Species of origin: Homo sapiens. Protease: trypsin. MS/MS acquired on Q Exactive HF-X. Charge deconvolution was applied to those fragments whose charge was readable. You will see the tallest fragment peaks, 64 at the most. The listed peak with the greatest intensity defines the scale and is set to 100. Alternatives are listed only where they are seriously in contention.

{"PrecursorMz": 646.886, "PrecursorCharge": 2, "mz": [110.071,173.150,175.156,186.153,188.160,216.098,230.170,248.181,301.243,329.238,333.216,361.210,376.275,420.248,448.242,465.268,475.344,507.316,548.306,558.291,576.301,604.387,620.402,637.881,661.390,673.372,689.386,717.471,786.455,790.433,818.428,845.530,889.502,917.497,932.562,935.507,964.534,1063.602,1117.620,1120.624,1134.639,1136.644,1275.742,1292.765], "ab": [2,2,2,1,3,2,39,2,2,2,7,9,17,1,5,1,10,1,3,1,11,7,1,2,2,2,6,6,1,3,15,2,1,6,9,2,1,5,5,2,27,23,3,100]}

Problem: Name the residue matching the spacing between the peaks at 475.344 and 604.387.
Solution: Measured gap 129.043 versus residue mass 129.043: a match to glutamate (E).

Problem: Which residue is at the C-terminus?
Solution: It is lysine (K).

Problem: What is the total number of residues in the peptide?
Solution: 7 residues.

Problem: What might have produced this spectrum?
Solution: [TMT6plex]-MSQLEVK[TMT6plex] - secure

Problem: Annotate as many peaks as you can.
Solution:
ion	m/z
whole tag	230.170
a1	333.216
b1	361.210
y1	376.275
a2	420.248
b2	448.242
y2	475.344
a3	548.306
b3-H2O	558.291
b3	576.301
y3	604.387
precursor-H2O++	637.881
a4	661.390
b4	689.386
y4	717.471
a5	790.433
b5	818.428
y5	845.530
a6	889.502
b6	917.497
y6	932.562
precursor	1292.765